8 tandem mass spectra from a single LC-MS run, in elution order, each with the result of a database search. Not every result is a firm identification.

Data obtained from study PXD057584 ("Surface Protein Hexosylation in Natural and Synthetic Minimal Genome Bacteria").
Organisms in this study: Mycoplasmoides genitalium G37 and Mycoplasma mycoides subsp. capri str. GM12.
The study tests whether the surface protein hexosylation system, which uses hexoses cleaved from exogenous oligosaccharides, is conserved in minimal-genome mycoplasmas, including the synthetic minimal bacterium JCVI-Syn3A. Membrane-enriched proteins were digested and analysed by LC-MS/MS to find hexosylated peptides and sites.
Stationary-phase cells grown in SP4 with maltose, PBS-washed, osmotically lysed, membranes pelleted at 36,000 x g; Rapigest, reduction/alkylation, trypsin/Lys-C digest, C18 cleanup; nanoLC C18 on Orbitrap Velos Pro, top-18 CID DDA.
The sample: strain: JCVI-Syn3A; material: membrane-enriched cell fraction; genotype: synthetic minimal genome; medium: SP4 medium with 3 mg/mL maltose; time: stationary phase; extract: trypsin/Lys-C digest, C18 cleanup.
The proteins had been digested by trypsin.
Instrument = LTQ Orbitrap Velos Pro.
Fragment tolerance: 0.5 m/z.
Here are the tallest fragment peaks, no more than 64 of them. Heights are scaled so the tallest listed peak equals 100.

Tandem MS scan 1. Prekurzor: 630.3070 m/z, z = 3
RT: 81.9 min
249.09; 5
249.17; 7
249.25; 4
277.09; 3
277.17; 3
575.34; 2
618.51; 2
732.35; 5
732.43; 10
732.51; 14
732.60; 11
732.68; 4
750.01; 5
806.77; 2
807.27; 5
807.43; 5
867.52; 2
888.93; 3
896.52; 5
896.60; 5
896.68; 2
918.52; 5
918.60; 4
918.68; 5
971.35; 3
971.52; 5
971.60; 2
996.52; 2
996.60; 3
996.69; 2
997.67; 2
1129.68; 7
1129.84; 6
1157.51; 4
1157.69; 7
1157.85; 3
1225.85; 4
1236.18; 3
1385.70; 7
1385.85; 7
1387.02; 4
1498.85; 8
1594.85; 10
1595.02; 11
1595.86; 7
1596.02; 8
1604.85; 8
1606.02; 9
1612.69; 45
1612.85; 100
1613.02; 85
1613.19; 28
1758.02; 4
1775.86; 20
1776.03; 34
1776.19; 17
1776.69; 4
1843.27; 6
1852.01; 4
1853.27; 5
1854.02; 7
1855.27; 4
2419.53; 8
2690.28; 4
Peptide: LYNIHTNDWDDELLK, probability 65%
Identified fragments:
249.09; 5 [?]
249.17; 7 [a2+]
249.25; 4 [?]
277.09; 3 [?]
277.17; 3 [b2+]
575.34; 2 [?]
618.51; 2 [?]
732.35; 5 [?]
732.43; 10 [?]
732.51; 14 [y6+]
732.60; 11 [?]
732.68; 4 [?]
750.01; 5 [?]
806.77; 2 [?]
807.27; 5 [?]
807.43; 5 [?]
867.52; 2 [?]
888.93; 3 [?]
896.52; 5 [?]
896.60; 5 [?]
896.68; 2 [?]
918.52; 5 [?]
918.60; 4 [?]
918.68; 5 [y7+]
971.35; 3 [?]
971.52; 5 [b8+]
971.60; 2 [?]
996.52; 2 [?]
996.60; 3 [?]
996.69; 2 [?]
997.67; 2 [?]
1129.68; 7 [?]
1129.84; 6 [?]
1157.51; 4 [?]
1157.69; 7 [b9+]
1157.85; 3 [?]
1225.85; 4 [?]
1236.18; 3 [?]
1385.70; 7 [y11+]
1385.85; 7 [?]
1387.02; 4 [?]
1498.85; 8 [y12+]
1594.85; 10 [?]
1595.02; 11 [y13-H2O+]
1595.86; 7 [y13-H2O+ isotope]
1596.02; 8 [?]
1604.85; 8 [?]
1606.02; 9 [?]
1612.69; 45 [?]
1612.85; 100 [y13+]
1613.02; 85 [?]
1613.19; 28 [?]
1758.02; 4 [y14-H2O+]
1775.86; 20 [?]
1776.03; 34 [y14+]
1776.19; 17 [?]
1776.69; 4 [?]
1843.27; 6 [?]
1852.01; 4 [?]
1853.27; 5 [?]
1854.02; 7 [?]
1855.27; 4 [?]
2419.53; 8 [?]
2690.28; 4 [?]

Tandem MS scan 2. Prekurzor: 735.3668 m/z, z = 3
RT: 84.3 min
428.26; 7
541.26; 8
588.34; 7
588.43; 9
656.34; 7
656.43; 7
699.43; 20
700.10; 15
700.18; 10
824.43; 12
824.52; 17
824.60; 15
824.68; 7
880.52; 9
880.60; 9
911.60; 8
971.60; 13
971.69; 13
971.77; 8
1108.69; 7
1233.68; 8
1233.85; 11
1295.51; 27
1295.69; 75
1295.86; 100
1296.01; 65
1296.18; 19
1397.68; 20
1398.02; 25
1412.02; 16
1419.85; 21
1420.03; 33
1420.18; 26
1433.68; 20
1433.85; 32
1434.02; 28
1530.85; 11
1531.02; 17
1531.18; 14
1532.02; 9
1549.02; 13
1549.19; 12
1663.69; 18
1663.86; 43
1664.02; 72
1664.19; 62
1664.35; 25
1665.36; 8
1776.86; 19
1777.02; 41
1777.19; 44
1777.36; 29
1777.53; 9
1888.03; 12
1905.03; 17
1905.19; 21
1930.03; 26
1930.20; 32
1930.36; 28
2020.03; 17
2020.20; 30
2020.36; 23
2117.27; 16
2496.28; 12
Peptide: SPDQIDEPITHFYIVTNSK, probability 75%
Identified fragments:
428.26; 7 [b4+]
541.26; 8 [b5+]
588.34; 7 [?]
588.43; 9 [?]
656.34; 7 [b6+]
656.43; 7 [?]
699.43; 20 [?]
700.10; 15 [?]
700.18; 10 [?]
824.43; 12 [?]
824.52; 17 [y7+]
824.60; 15 [?]
824.68; 7 [?]
880.52; 9 [?]
880.60; 9 [?]
911.60; 8 [?]
971.60; 13 [?]
971.69; 13 [y8+]
971.77; 8 [?]
1108.69; 7 [y9+]
1233.68; 8 [?]
1233.85; 11 [b11+]
1295.51; 27 [?]
1295.69; 75 [?]
1295.86; 100 [?]
1296.01; 65 [?]
1296.18; 19 [?]
1397.68; 20 [?]
1398.02; 25 [?]
1412.02; 16 [?]
1419.85; 21 [?]
1420.03; 33 [y12+]
1420.18; 26 [?]
1433.68; 20 [?]
1433.85; 32 [?]
1434.02; 28 [?]
1530.85; 11 [?]
1531.02; 17 [y13-H2O+]
1531.18; 14 [?]
1532.02; 9 [?]
1549.02; 13 [y13+]
1549.19; 12 [?]
1663.69; 18 [?]
1663.86; 43 [?]
1664.02; 72 [y14+]
1664.19; 62 [?]
1664.35; 25 [?]
1665.36; 8 [?]
1776.86; 19 [?]
1777.02; 41 [?]
1777.19; 44 [y15+]
1777.36; 29 [?]
1777.53; 9 [?]
1888.03; 12 [?]
1905.03; 17 [?]
1905.19; 21 [y16+]
1930.03; 26 [?]
1930.20; 32 [?]
1930.36; 28 [?]
2020.03; 17 [?]
2020.20; 30 [y17+]
2020.36; 23 [?]
2117.27; 16 [y18+]
2496.28; 12 [?]

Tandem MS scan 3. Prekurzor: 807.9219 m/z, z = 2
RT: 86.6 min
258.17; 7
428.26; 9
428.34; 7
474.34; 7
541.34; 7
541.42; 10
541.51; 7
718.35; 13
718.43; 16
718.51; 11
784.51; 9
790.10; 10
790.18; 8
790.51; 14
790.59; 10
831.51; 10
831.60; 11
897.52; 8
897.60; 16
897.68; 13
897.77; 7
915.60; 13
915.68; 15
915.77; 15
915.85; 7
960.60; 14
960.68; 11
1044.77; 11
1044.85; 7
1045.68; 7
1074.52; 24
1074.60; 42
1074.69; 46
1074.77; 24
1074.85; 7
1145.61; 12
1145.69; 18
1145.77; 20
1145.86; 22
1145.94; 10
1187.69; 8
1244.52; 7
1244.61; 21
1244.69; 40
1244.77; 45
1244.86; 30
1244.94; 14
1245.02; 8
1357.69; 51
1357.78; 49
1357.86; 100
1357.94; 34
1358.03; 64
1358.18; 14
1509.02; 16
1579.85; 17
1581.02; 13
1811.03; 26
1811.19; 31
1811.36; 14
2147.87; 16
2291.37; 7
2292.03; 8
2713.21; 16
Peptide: [Carbamidomethyl]-TVIGINEIDEAIDR, probability 35%
Identified fragments:
258.17; 7 [b2+]
428.26; 9 [b4+]
428.34; 7 [?]
474.34; 7 [y4+]
541.34; 7 [?]
541.42; 10 [b5+]
541.51; 7 [?]
718.35; 13 [?]
718.43; 16 [y6+]
718.51; 11 [?]
784.51; 9 [b7+]
790.10; 10 [?]
790.18; 8 [?]
790.51; 14 [?]
790.59; 10 [?]
831.51; 10 [?]
831.60; 11 [y7+]
897.52; 8 [?]
897.60; 16 [b8+]
897.68; 13 [?]
897.77; 7 [?]
915.60; 13 [?]
915.68; 15 [?]
915.77; 15 [?]
915.85; 7 [?]
960.60; 14 [y8+]
960.68; 11 [?]
1044.77; 11 [?]
1044.85; 7 [?]
1045.68; 7 [?]
1074.52; 24 [?]
1074.60; 42 [?]
1074.69; 46 [y9+]
1074.77; 24 [?]
1074.85; 7 [?]
1145.61; 12 [?]
1145.69; 18 [?]
1145.77; 20 [?]
1145.86; 22 [?]
1145.94; 10 [?]
1187.69; 8 [y10+]
1244.52; 7 [?]
1244.61; 21 [?]
1244.69; 40 [?]
1244.77; 45 [y11+]
1244.86; 30 [?]
1244.94; 14 [?]
1245.02; 8 [?]
1357.69; 51 [?]
1357.78; 49 [?]
1357.86; 100 [y12+]
1357.94; 34 [?]
1358.03; 64 [?]
1358.18; 14 [?]
1509.02; 16 [?]
1579.85; 17 [?]
1581.02; 13 [?]
1811.03; 26 [?]
1811.19; 31 [?]
1811.36; 14 [?]
2147.87; 16 [?]
2291.37; 7 [?]
2292.03; 8 [?]
2713.21; 16 [?]

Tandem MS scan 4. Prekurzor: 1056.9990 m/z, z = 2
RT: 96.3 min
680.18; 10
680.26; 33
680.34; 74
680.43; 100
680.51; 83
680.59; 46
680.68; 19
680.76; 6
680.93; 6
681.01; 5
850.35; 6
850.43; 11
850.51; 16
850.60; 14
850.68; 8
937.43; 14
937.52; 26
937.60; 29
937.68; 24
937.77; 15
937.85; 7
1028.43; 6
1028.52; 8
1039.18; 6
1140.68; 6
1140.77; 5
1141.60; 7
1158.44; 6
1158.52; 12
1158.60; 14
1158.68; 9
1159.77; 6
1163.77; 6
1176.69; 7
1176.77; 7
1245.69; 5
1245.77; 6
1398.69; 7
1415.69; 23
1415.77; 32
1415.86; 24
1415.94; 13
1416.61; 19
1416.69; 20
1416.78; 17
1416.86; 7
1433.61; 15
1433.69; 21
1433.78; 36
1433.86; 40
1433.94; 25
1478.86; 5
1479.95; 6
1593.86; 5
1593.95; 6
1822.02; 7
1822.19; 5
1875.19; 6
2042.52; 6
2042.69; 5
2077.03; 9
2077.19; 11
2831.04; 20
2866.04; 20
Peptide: EENFDSNNLLSGIPYIC[Carbamidomethyl]K, probability 90%
Mass error: +0.0 ppm; Peptide ends: one end was not made by the enzyme
Identified fragments:
680.18; 10 [?]
680.26; 33 [?]
680.34; 74 [?]
680.43; 100 [y5+]
680.51; 83 [?]
680.59; 46 [?]
680.68; 19 [?]
680.76; 6 [?]
680.93; 6 [?]
681.01; 5 [?]
850.35; 6 [?]
850.43; 11 [?]
850.51; 16 [y7+]
850.60; 14 [?]
850.68; 8 [?]
937.43; 14 [?]
937.52; 26 [?]
937.60; 29 [y8+]
937.68; 24 [?]
937.77; 15 [?]
937.85; 7 [?]
1028.43; 6 [?]
1028.52; 8 [?]
1039.18; 6 [?]
1140.68; 6 [?]
1140.77; 5 [?]
1141.60; 7 [?]
1158.44; 6 [?]
1158.52; 12 [?]
1158.60; 14 [b10-H2O+]
1158.68; 9 [?]
1159.77; 6 [?]
1163.77; 6 [y10+]
1176.69; 7 [?]
1176.77; 7 [b10+]
1245.69; 5 [?]
1245.77; 6 [b11-H2O+]
1398.69; 7 [?]
1415.69; 23 [?]
1415.77; 32 [b13-H2O+]
1415.86; 24 [?]
1415.94; 13 [?]
1416.61; 19 [?]
1416.69; 20 [?]
1416.78; 17 [?]
1416.86; 7 [?]
1433.61; 15 [?]
1433.69; 21 [?]
1433.78; 36 [?]
1433.86; 40 [b13+]
1433.94; 25 [?]
1478.86; 5 [y13+]
1479.95; 6 [?]
1593.86; 5 [?]
1593.95; 6 [y14+]
1822.02; 7 [?]
1822.19; 5 [?]
1875.19; 6 [?]
2042.52; 6 [?]
2042.69; 5 [?]
2077.03; 9 [?]
2077.19; 11 [?]
2831.04; 20 [?]
2866.04; 20 [?]

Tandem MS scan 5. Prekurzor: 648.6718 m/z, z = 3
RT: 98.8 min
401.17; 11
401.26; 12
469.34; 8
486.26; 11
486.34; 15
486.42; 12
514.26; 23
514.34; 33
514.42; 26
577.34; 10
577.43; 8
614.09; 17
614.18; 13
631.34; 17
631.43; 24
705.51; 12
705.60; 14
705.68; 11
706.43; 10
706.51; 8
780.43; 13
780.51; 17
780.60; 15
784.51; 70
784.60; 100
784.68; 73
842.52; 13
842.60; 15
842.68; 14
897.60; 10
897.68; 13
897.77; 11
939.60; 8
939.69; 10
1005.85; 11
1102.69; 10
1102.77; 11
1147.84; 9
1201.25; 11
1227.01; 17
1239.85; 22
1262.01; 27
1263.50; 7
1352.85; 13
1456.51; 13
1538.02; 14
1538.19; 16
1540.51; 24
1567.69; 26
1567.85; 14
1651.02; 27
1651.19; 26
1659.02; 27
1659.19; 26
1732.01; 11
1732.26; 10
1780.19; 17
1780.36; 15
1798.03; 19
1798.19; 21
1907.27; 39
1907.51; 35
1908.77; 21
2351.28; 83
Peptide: PDREGEAIAYHLANLFK, probability 30%
Identified fragments:
401.17; 11 [?]
401.26; 12 [?]
469.34; 8 [?]
486.26; 11 [?]
486.34; 15 [?]
486.42; 12 [?]
514.26; 23 [?]
514.34; 33 [?]
514.42; 26 [?]
577.34; 10 [?]
577.43; 8 [?]
614.09; 17 [?]
614.18; 13 [?]
631.34; 17 [y11++]
631.43; 24 [?]
705.51; 12 [?]
705.60; 14 [y6+]
705.68; 11 [?]
706.43; 10 [?]
706.51; 8 [?]
780.43; 13 [?]
780.51; 17 [?]
780.60; 15 [?]
784.51; 70 [?]
784.60; 100 [?]
784.68; 73 [?]
842.52; 13 [?]
842.60; 15 [y7+]
842.68; 14 [?]
897.60; 10 [?]
897.68; 13 [?]
897.77; 11 [?]
939.60; 8 [?]
939.69; 10 [b9+]
1005.85; 11 [y8+]
1102.69; 10 [?]
1102.77; 11 [b10+]
1147.84; 9 [?]
1201.25; 11 [?]
1227.01; 17 [?]
1239.85; 22 [b11+]
1262.01; 27 [?]
1263.50; 7 [?]
1352.85; 13 [b12+]
1456.51; 13 [?]
1538.02; 14 [?]
1538.19; 16 [b14+]
1540.51; 24 [?]
1567.69; 26 [?]
1567.85; 14 [?]
1651.02; 27 [b15+]
1651.19; 26 [?]
1659.02; 27 [?]
1659.19; 26 [?]
1732.01; 11 [y15+]
1732.26; 10 [?]
1780.19; 17 [b16-H2O+]
1780.36; 15 [?]
1798.03; 19 [?]
1798.19; 21 [b16+]
1907.27; 39 [?]
1907.51; 35 [?]
1908.77; 21 [?]
2351.28; 83 [?]

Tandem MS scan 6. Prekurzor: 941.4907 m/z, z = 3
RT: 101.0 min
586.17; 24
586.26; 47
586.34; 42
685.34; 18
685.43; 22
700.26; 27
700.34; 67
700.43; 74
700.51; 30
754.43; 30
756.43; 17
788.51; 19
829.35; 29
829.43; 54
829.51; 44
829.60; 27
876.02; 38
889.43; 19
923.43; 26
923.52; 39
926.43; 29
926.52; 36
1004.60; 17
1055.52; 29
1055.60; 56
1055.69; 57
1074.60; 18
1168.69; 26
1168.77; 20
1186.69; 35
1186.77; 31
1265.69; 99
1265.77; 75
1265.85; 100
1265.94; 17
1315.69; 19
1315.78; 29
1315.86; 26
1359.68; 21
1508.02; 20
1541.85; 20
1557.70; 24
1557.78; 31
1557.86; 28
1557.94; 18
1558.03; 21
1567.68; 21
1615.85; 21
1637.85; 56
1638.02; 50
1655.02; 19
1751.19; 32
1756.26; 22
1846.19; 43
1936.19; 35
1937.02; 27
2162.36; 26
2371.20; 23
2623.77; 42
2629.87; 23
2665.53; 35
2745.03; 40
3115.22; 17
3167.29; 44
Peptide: DLGTTNSVVSVIEGGQPIILENPEGQR, probability 90%
Mass error: +1.6 ppm; Peptide ends: one end was not made by the enzyme
Identified fragments:
586.17; 24 [?]
586.26; 47 [y5+]
586.34; 42 [?]
685.34; 18 [?]
685.43; 22 [?]
700.26; 27 [?]
700.34; 67 [?]
700.43; 74 [y6+]
700.51; 30 [?]
754.43; 30 [y14++]
756.43; 17 [?]
788.51; 19 [b8+]
829.35; 29 [?]
829.43; 54 [y7+]
829.51; 44 [?]
829.60; 27 [?]
876.02; 38 [?]
889.43; 19 [?]
923.43; 26 [?]
923.52; 39 [?]
926.43; 29 [?]
926.52; 36 [?]
1004.60; 17 [?]
1055.52; 29 [?]
1055.60; 56 [?]
1055.69; 57 [y9+]
1074.60; 18 [?]
1168.69; 26 [?]
1168.77; 20 [?]
1186.69; 35 [b12+]
1186.77; 31 [?]
1265.69; 99 [?]
1265.77; 75 [?]
1265.85; 100 [y11+]
1265.94; 17 [?]
1315.69; 19 [?]
1315.78; 29 [b13+]
1315.86; 26 [?]
1359.68; 21 [?]
1508.02; 20 [y14+]
1541.85; 20 [?]
1557.70; 24 [?]
1557.78; 31 [b16+]
1557.86; 28 [?]
1557.94; 18 [?]
1558.03; 21 [?]
1567.68; 21 [?]
1615.85; 21 [?]
1637.85; 56 [?]
1638.02; 50 [?]
1655.02; 19 [b17+]
1751.19; 32 [?]
1756.26; 22 [?]
1846.19; 43 [?]
1936.19; 35 [y18+]
1937.02; 27 [y18+ isotope]
2162.36; 26 [?]
2371.20; 23 [?]
2623.77; 42 [?]
2629.87; 23 [?]
2665.53; 35 [?]
2745.03; 40 [?]
3115.22; 17 [?]
3167.29; 44 [?]

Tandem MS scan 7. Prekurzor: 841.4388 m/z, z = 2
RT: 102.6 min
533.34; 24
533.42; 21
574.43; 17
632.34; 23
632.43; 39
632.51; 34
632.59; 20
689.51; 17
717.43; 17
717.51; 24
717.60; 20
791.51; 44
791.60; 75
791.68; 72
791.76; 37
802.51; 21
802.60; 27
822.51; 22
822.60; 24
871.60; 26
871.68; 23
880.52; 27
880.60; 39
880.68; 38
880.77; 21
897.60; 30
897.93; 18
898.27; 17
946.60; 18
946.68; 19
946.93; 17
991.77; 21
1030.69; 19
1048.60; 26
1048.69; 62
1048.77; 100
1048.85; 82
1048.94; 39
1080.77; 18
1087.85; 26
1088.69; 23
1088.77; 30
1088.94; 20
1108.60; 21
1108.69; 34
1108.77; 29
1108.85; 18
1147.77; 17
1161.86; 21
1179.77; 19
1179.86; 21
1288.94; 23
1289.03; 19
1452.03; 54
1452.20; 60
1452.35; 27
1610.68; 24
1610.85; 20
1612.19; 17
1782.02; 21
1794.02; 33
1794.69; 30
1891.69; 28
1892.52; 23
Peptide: LFEIADIYDLNN[Deamidated]LK, probability 25%; else LFEIADIYDLN[Deamidated]NLK, probability 20%
Positional isomers that this scan does not fully resolve.
Identified fragments (first sequence):
533.34; 24 [?]
533.42; 21 [?]
574.43; 17 [b5+]
632.34; 23 [?]
632.43; 39 [?]
632.51; 34 [?]
632.59; 20 [?]
689.51; 17 [b6+]
717.43; 17 [?]
717.51; 24 [y6+]
717.60; 20 [?]
791.51; 44 [?]
791.60; 75 [?]
791.68; 72 [?]
791.76; 37 [?]
802.51; 21 [?]
802.60; 27 [b7+]
822.51; 22 [?]
822.60; 24 [?]
871.60; 26 [?]
871.68; 23 [?]
880.52; 27 [?]
880.60; 39 [y7+]
880.68; 38 [?]
880.77; 21 [?]
897.60; 30 [?]
897.93; 18 [?]
898.27; 17 [?]
946.60; 18 [?]
946.68; 19 [?]
946.93; 17 [?]
991.77; 21 [?]
1030.69; 19 [?]
1048.60; 26 [?]
1048.69; 62 [?]
1048.77; 100 [?]
1048.85; 82 [?]
1048.94; 39 [?]
1080.77; 18 [b9+]
1087.85; 26 [?]
1088.69; 23 [?]
1088.77; 30 [?]
1088.94; 20 [?]
1108.60; 21 [?]
1108.69; 34 [y9+]
1108.77; 29 [?]
1108.85; 18 [?]
1147.77; 17 [?]
1161.86; 21 [?]
1179.77; 19 [?]
1179.86; 21 [y10+]
1288.94; 23 [?]
1289.03; 19 [?]
1452.03; 54 [?]
1452.20; 60 [?]
1452.35; 27 [?]
1610.68; 24 [?]
1610.85; 20 [?]
1612.19; 17 [?]
1782.02; 21 [?]
1794.02; 33 [?]
1794.69; 30 [?]
1891.69; 28 [?]
1892.52; 23 [?]

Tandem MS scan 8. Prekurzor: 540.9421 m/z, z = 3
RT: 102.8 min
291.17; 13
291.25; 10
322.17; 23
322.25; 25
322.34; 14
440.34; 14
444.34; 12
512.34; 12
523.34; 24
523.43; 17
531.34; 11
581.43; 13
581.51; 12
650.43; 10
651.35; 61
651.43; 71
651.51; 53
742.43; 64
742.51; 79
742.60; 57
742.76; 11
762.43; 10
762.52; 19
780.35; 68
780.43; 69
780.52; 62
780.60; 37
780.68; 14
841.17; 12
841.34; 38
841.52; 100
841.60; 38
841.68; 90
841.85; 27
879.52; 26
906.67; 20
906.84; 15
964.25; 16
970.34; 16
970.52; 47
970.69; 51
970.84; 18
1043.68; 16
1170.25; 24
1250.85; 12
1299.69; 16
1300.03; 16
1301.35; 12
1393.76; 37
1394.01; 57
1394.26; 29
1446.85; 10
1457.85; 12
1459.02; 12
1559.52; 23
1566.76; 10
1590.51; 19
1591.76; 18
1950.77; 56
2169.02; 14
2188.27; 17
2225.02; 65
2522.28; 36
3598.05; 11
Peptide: [Carbamidomethyl]-IITLDEVEDDVFR, probability 70%
Identified fragments:
291.17; 13 [?]
291.25; 10 [?]
322.17; 23 [?]
322.25; 25 [y2+]
322.34; 14 [?]
440.34; 14 [y7++]
444.34; 12 [?]
512.34; 12 [?]
523.34; 24 [?]
523.43; 17 [?]
531.34; 11 [?]
581.43; 13 [?]
581.51; 12 [?]
650.43; 10 [b11++]
651.35; 61 [?]
651.43; 71 [y5+]
651.51; 53 [?]
742.43; 64 [?]
742.51; 79 [b6+]
742.60; 57 [?]
742.76; 11 [?]
762.43; 10 [?]
762.52; 19 [y6-H2O+]
780.35; 68 [?]
780.43; 69 [y6+]
780.52; 62 [?]
780.60; 37 [?]
780.68; 14 [?]
841.17; 12 [?]
841.34; 38 [?]
841.52; 100 [b7+]
841.60; 38 [?]
841.68; 90 [?]
841.85; 27 [?]
879.52; 26 [y7+]
906.67; 20 [?]
906.84; 15 [?]
964.25; 16 [?]
970.34; 16 [?]
970.52; 47 [?]
970.69; 51 [b8+]
970.84; 18 [?]
1043.68; 16 [?]
1170.25; 24 [?]
1250.85; 12 [?]
1299.69; 16 [?]
1300.03; 16 [b11+]
1301.35; 12 [?]
1393.76; 37 [?]
1394.01; 57 [?]
1394.26; 29 [?]
1446.85; 10 [b12+]
1457.85; 12 [?]
1459.02; 12 [?]
1559.52; 23 [?]
1566.76; 10 [?]
1590.51; 19 [?]
1591.76; 18 [?]
1950.77; 56 [?]
2169.02; 14 [?]
2188.27; 17 [?]
2225.02; 65 [?]
2522.28; 36 [?]
3598.05; 11 [?]